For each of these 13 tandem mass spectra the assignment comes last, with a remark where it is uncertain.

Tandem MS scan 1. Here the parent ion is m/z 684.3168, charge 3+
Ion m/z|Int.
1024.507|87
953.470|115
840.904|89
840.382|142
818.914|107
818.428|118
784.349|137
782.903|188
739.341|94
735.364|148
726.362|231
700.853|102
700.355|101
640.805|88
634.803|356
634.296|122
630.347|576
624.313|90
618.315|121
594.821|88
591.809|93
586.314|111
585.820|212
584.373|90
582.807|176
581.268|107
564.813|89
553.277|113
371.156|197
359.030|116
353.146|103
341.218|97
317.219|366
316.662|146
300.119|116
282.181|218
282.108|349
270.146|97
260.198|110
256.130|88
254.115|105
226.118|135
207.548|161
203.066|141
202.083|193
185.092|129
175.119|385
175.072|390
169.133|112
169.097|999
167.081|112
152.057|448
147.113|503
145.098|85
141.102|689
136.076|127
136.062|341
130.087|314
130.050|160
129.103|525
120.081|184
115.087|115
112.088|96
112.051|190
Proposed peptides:
- DSPALTADERPST[Phospho]PSEGLK [moderate]
- DSPALTADERPS[Phospho]TPSEGLK [very weak]
These differ only in where the modification sits.
Peak identities, assuming the first: 112.088 immonium R-NH3, 129.103 y1-H2O, 130.087 y1-NH3, 147.113 y1, 175.072 a2, 203.066 b2, 256.130 internal SPA, 260.198 y2, 282.108 b3-H2O, 282.181 internal PAL, 300.119 b3, 317.219 y3, 353.146 b4-H2O, 371.156 b4, 591.809 y11-H3PO4^2, 630.347 y6, 640.805 y11^2, 735.364 y14-H3PO4^2, 784.349 y14^2, 840.904 y15^2

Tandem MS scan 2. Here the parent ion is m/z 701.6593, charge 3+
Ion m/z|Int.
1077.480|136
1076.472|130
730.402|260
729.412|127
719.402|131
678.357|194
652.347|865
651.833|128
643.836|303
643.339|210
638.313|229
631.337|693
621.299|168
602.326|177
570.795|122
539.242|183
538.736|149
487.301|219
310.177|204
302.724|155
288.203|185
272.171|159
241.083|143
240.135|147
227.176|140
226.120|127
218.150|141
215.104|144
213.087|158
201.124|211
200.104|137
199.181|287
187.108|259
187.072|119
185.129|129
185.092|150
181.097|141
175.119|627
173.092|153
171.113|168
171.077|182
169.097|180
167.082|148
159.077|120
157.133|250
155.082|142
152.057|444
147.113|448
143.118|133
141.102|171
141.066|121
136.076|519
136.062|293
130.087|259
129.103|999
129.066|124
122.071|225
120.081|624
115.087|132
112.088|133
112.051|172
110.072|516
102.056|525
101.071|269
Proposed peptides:
- TREYKS[Phospho]AEEAQQDLAAGR [moderate]
- T[Phospho]REYKSAEEAQQDLAAGR [very weak]
- TREY[Phospho]KSAEEAQQDLAAGR [very weak]
These differ only in where the modification sits.
Peak identities, assuming the first: 101.071 immonium Q, 102.056 immonium E, 112.088 immonium R-NH3, 136.076 immonium Y, 175.119 y1, 487.301 y5, 602.326 y6, 621.299 y12-NH3^2, 638.313 b11-H3PO4^2, 678.357 b5

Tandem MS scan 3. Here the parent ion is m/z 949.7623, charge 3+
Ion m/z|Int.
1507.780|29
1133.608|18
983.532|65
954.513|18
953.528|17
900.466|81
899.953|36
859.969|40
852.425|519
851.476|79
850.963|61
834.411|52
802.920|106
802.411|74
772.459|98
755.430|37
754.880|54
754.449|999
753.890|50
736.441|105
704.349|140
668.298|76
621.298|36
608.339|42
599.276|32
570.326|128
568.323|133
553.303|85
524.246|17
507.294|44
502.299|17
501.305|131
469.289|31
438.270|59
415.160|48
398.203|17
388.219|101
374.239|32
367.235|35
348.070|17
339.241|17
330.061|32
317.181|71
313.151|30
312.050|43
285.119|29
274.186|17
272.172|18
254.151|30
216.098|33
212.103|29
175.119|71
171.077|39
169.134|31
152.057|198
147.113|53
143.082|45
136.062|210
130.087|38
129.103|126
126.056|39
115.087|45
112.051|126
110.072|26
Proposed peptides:
- AASTNGSDSSATLKASTEST[Phospho]PVPTTEEK [very weak]
- AASTNGSDSSATLKASTES[Phospho]TPVPTTEEK [very weak]
These differ only in where the modification sits.
Peak identities, assuming the first: 115.087 a2, 129.103 y1-H2O, 130.087 y1-NH3, 143.082 b2, 147.113 y1, 212.103 b3-H2O, 313.151 b4-H2O, 704.349 y6, 900.466 y8

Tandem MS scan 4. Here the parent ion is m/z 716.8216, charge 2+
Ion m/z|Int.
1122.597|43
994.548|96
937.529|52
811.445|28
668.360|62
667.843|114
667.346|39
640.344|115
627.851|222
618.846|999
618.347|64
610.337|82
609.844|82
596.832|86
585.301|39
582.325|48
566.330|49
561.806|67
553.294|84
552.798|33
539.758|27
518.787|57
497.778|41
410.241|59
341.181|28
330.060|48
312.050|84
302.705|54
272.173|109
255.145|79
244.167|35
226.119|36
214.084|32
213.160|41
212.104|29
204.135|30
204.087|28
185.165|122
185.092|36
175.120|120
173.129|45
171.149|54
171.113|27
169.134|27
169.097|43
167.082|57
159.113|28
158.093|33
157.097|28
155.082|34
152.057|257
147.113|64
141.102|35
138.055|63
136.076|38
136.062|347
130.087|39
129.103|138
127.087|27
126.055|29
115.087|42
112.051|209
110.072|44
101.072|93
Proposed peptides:
- T[Phospho]VSRAS[Phospho]QTGIPR [very weak]
- T[Phospho]VSRASQT[Phospho]GIPR [very weak]
- TVS[Phospho]RASQT[Phospho]GIPR [very weak]
- TVS[Phospho]RAS[Phospho]QTGIPR [very weak]
These differ only in where the modification sits.
Peak identities, assuming the first: 101.072 immonium Q, 158.093 y1-NH3, 175.120 y1, 255.145 y2-NH3, 272.173 y2, 667.843 precursor-H3PO4^2, 811.445 y8-H3PO4

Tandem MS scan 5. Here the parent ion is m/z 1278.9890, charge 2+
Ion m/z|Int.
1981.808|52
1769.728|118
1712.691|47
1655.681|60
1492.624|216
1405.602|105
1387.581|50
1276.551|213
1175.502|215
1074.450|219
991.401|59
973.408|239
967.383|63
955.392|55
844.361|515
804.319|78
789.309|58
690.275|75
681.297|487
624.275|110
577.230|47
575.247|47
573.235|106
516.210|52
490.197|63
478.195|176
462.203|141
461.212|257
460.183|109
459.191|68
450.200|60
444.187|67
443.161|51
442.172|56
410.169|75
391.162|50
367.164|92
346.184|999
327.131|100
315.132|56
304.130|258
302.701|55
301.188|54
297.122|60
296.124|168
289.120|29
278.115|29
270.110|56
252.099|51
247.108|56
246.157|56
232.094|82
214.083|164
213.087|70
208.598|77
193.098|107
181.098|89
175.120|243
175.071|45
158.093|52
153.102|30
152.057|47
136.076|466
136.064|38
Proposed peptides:
- SSGYT[Phospho]PDGGYSETTTEYGYDGNR [very strong]
Peak identities: 136.076 immonium Y, 158.093 y1-NH3, 175.071 b2, 175.120 y1, 213.087 internal PD, 214.083 b3-H2O, 232.094 b3, 270.110 internal PDG, 278.115 internal GGY, 327.131 internal PDGG, 346.184 y3, 444.187 y4-NH3, 461.212 y4, 478.195 b5-H3PO4, 490.197 internal PDGGY, 575.247 b6-H3PO4, 577.230 internal PDGGYS, 624.275 y5, 681.297 y6, 690.275 b7-H3PO4, 804.319 b9-H3PO4, 844.361 y7, 955.392 y8-H2O, 967.383 b10-H3PO4, 973.408 y8, 991.401 y18^2, 1074.450 y9, 1175.502 y10, 1276.551 y11, 1387.581 y12-H2O, 1405.602 y12, 1492.624 y13, 1655.681 y14, 1712.691 y15, 1769.728 y16, 1981.808 y18

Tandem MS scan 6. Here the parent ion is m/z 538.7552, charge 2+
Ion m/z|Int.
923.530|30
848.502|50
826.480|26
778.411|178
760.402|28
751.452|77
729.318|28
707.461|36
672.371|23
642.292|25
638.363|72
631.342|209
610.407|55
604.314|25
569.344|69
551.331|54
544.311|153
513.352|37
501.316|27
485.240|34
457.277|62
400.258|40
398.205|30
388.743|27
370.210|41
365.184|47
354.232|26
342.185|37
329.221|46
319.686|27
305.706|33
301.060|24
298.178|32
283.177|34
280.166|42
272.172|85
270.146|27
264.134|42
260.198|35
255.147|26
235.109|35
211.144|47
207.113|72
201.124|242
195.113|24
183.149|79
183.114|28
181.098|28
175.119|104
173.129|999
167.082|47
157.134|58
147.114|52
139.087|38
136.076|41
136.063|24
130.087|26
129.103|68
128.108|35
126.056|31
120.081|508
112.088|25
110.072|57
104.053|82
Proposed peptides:
- SLFSSGAS[Phospho]IK [very strong]
Peak identities: 120.081 immonium F, 129.103 y1-H2O, 130.087 y1-NH3, 147.114 y1, 173.129 a2, 183.114 b2-H2O, 201.124 b2, 207.113 internal FS-CO, 235.109 internal FS, 260.198 y2, 329.221 y3-H3PO4, 400.258 y4-H3PO4, 457.277 y5-H3PO4, 544.311 y6-H3PO4, 631.342 y7-H3PO4, 642.292 y6, 729.318 y7, 778.411 y8-H3PO4

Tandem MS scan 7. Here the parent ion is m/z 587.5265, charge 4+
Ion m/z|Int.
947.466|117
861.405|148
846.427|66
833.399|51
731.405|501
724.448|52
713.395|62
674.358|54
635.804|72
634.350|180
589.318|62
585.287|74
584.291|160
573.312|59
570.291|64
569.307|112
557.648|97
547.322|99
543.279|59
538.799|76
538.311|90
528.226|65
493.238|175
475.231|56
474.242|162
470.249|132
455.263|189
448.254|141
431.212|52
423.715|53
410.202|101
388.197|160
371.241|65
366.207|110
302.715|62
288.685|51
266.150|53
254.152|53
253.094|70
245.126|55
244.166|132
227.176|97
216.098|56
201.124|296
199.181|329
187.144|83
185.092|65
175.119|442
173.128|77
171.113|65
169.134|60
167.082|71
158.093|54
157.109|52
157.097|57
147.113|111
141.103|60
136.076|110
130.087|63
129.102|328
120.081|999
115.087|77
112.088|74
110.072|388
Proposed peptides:
- S[Phospho]ASYHPHVPPTNTFPSVSVSR [weak]
- SAS[Phospho]YHPHVPPTNTFPSVSVSR [weak]
These differ only in where the modification sits.
Peak identities, assuming the first: 110.072 immonium H, 112.088 immonium R-NH3, 120.081 immonium F, 136.076 immonium Y, 157.097 internal PS-CO, 157.109 y1-H2O, 158.093 y1-NH3, 167.082 internal PS-H2O, 175.119 y1, 185.092 internal PS, 216.098 internal TN, 245.126 y2-NH3, 366.207 y7^2, 410.202 internal PPTN, 448.254 y4, 528.226 b5-H3PO4, 547.322 y5, 634.350 y6, 635.804 b12-H3PO4^2, 713.395 y7-H2O, 731.405 y7, 861.405 b8-H3PO4

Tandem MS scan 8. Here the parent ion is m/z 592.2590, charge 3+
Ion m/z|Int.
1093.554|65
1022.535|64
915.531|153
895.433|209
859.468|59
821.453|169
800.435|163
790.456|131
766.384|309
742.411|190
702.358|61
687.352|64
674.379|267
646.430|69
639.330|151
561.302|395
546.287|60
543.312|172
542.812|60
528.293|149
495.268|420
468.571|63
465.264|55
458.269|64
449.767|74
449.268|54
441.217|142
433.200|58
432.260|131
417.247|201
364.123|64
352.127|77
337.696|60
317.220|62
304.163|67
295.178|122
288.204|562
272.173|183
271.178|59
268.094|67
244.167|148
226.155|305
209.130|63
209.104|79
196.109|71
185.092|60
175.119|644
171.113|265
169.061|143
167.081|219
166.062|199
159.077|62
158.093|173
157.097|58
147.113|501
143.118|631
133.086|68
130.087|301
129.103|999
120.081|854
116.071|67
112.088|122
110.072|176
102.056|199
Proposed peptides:
- EGSGS[Phospho]PSASNFLEREK [strong]
- EGS[Phospho]GSPSASNFLEREK [very weak]
These differ only in where the modification sits.
Peak identities, assuming the first: 102.056 a1, 112.088 immonium R-NH3, 120.081 immonium F, 129.103 y1-H2O, 130.087 y1-NH3, 147.113 y1, 159.077 a2, 169.061 b2-H2O, 337.696 y5^2, 432.260 y3, 561.302 y4, 639.330 y11^2, 674.379 y5, 702.358 y13-H3PO4^2, 821.453 y6, 1022.535 y8, 1093.554 y9

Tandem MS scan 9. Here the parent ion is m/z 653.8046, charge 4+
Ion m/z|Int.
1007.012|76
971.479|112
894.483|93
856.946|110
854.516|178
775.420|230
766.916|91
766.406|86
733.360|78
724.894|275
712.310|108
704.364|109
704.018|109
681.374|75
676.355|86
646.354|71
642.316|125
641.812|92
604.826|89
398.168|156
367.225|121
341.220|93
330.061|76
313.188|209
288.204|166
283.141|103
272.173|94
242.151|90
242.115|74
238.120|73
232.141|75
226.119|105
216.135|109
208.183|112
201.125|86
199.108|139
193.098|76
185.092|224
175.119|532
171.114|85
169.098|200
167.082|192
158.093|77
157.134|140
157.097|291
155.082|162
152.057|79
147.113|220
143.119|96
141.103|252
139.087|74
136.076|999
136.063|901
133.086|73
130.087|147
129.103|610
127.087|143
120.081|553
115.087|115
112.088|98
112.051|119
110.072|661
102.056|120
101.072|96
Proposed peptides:
- YGPSPANDYTSGS[Phospho]GRKPGFFASLR [moderate]
- YGPSPANDYTS[Phospho]GSGRKPGFFASLR [very weak]
- YGPSPANDYTSGSGRKPGFFAS[Phospho]LR [very weak]
These differ only in where the modification sits.
Peak identities, assuming the first: 112.088 immonium R-NH3, 120.081 immonium F, 136.076 immonium Y, 158.093 y1-NH3, 175.119 y1, 193.098 a2, 242.115 internal GPS, 283.141 internal PAN, 288.204 y2, 398.168 internal PAND, 681.374 y13-H3PO4^2, 724.894 y14-H3PO4^2, 775.420 y15-H3PO4^2, 856.946 y16-H3PO4^2, 894.483 y8, 971.479 y18-H3PO4^2, 1007.012 y19-H3PO4^2

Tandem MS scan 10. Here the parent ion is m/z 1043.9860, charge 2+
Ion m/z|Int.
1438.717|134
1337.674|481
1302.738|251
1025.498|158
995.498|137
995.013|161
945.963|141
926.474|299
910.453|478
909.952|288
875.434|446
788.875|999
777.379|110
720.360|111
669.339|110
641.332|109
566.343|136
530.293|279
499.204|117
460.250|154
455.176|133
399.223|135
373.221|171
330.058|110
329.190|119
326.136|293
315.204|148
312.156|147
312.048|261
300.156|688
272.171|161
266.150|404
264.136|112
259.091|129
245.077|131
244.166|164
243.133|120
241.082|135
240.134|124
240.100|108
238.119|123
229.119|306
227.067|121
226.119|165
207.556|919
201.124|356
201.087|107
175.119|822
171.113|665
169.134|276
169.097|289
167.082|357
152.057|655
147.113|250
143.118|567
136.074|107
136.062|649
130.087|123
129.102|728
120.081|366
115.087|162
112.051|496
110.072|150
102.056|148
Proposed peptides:
- VAS[Phospho]PVDTPSKDSSIYSPTR [very strong]
Peak identities: 136.074 immonium Y, 143.118 a2, 171.113 b2, 175.119 y1, 240.134 b3-H3PO4, 312.156 internal PVD, 373.221 y3, 460.250 y4, 669.339 y12^2, 777.379 y14^2, 875.434 y16^2, 909.952 y17-H3PO4^2, 910.453 y8, 995.013 precursor-H3PO4^2, 1025.498 y9, 1337.674 y12, 1438.717 y13

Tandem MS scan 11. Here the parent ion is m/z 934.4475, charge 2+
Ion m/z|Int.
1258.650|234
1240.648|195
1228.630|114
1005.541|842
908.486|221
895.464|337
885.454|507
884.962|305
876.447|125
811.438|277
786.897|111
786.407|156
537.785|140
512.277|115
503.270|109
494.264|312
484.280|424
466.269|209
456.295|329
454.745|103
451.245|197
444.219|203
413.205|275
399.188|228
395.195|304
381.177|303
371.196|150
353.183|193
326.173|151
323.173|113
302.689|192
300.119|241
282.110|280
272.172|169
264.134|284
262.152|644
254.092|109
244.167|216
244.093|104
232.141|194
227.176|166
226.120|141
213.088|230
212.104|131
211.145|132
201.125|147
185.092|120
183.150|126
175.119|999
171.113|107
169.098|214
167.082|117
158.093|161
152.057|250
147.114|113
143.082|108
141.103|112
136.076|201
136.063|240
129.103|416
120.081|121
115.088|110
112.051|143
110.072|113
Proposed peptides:
- LPDSVPSS[Phospho]PPPEEPLAR [strong]
- LPDSVPS[Phospho]SPPPEEPLAR [very weak]
These differ only in where the modification sits.
Peak identities, assuming the first: 158.093 y1-NH3, 175.119 y1, 183.150 a2, 211.145 b2, 282.110 internal PDS-H2O, 300.119 internal PDS, 326.173 b3, 371.196 internal SVPS, 395.195 b4-H2O, 399.188 internal PDSV, 413.205 b4, 454.745 y8^2, 456.295 y4, 484.280 a5, 494.264 b5-H2O, 503.270 y9^2, 512.277 b5, 537.785 y10-H3PO4^2, 811.438 y7, 885.454 precursor-H3PO4^2, 908.486 y8, 1005.541 y9, 1258.650 y12-H3PO4

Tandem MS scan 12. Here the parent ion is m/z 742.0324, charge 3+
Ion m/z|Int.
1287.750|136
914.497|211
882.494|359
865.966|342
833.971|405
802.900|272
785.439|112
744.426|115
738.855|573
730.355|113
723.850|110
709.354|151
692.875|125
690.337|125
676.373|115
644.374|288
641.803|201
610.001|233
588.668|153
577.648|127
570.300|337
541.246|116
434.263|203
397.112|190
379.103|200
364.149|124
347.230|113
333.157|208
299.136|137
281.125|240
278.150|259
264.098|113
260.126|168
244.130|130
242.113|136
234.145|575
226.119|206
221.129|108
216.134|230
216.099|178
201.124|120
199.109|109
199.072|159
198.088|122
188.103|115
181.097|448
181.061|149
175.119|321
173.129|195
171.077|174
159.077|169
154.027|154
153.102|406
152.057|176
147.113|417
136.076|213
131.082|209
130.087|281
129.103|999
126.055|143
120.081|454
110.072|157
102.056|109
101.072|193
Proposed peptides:
- QST[Phospho]PPM[Oxidation]AQPTRPVFGVSLSK [strong]
Peak identities: 101.072 a1, 120.081 immonium F, 129.103 y1-H2O, 130.087 y1-NH3, 147.113 y1, 188.103 a2, 198.088 b2-H2O, 199.072 b2-NH3, 216.099 b2, 216.134 y2-H2O, 226.119 internal GVS-H2O, 234.145 y2, 244.130 internal GVS, 299.136 b3-H3PO4, 347.230 y3, 379.103 b3-H2O, 397.112 b3, 434.263 y4, 541.246 internal PPM[Oxidation]AQ, 610.001 y17^3, 644.374 y12^2, 833.971 y16-CH4SO^2, 865.966 y16^2, 882.494 y17-CH4SO^2, 914.497 y17^2, 1287.750 y12

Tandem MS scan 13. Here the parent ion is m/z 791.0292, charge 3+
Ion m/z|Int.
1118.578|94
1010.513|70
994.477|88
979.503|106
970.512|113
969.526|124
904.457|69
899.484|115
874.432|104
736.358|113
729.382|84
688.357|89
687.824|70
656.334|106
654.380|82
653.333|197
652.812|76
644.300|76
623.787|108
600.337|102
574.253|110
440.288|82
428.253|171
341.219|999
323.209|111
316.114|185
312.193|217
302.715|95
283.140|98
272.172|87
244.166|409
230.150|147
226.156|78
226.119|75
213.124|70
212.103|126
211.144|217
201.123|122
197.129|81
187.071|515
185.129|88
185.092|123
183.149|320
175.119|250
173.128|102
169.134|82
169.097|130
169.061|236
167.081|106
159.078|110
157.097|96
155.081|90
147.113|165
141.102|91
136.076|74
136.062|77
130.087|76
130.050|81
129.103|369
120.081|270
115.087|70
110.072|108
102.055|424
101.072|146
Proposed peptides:
- S[Phospho]GEPLTKVDS[Phospho]AVQGLEATSPPK [weak]
- SGEPLT[Phospho]KVDS[Phospho]AVQGLEATSPPK [very weak]
- S[Phospho]GEPLT[Phospho]KVDSAVQGLEATSPPK [very weak]
These differ only in where the modification sits.
Peak identities, assuming the first: 101.072 immonium Q, 102.055 immonium E, 129.103 y1-H2O, 130.087 y1-NH3, 147.113 y1, 226.156 y2-H2O, 244.166 y2, 312.193 internal PLT, 323.209 y3-H2O, 341.219 y3, 428.253 y4, 440.288 internal PLTK, 574.253 b11-H3PO4^2, 600.337 y6, 623.787 b12-H3PO4^2, 654.380 internal PLTKVD, 687.824 b13-H3PO4^2, 729.382 y7, 899.484 y9, 1010.513 y10-NH3

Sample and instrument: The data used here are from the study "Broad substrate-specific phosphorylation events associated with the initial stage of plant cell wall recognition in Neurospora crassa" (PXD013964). The sample was prepared from Neurospora crassa. Protein digestion was performed with trypsin. The experiment used Q Exactive as its mass spectrometer.